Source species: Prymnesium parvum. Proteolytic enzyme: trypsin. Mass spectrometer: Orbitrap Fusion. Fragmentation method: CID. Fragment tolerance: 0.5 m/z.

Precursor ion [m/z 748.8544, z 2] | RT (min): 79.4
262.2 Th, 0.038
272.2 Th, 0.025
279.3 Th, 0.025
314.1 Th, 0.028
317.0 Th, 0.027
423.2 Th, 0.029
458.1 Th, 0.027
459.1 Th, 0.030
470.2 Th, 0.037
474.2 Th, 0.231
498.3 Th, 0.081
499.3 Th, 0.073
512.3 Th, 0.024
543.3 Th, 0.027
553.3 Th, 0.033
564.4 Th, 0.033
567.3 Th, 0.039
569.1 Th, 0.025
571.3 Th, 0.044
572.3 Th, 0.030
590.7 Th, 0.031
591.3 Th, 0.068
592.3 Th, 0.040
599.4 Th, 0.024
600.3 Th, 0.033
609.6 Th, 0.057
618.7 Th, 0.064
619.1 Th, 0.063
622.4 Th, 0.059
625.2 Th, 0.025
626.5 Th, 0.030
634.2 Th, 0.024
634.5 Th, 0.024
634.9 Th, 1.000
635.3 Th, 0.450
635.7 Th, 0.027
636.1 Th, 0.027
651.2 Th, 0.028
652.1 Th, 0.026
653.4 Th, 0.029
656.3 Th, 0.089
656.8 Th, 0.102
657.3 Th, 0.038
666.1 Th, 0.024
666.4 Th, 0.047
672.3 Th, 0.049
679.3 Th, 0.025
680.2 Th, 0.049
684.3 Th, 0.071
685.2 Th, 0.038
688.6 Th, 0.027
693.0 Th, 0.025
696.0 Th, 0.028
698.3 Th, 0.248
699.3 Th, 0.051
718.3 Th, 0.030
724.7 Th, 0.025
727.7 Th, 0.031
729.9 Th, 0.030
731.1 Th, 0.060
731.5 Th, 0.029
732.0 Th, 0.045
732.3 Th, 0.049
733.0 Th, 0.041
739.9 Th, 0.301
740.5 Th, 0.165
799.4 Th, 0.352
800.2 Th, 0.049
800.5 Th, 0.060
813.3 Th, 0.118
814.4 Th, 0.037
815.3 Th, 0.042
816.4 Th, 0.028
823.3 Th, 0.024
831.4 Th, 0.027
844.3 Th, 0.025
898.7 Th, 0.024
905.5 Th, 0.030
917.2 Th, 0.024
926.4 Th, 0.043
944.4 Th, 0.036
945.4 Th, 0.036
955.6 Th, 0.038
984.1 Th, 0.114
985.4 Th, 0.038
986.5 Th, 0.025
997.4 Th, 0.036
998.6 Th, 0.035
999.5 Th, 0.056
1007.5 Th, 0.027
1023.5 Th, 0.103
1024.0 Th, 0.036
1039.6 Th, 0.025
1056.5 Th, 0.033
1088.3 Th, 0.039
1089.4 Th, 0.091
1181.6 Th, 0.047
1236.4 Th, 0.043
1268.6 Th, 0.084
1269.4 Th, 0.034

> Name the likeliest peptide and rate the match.
  DIPDTGVPDLPDDK	0.98

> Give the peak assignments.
[(262.2, "y2"), (423.2, "b4-H2O"), (474.2, "y4"), (571.3, "a6"), (634.9, "y12(2+)"), (684.3, "y6-H2O"), (685.2, "y6-H2O isotope"), (698.3, "b7"), (699.3, "b7 isotope"), (739.9, "precursor-H2O(2+)"), (799.4, "y7"), (955.6, "y9"), (1023.5, "b10"), (1056.5, "y10"), (1268.6, "y12"), (1269.4, "y12 isotope")]

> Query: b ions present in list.
b7 and b10.

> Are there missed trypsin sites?
None.

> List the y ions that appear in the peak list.
y2, y4, y7, y9, y10 and y12.

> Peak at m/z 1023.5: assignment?
That peak, m/z 1023.5, is b10: the first 10 residues (DIPDTGVPDL), charge 1+.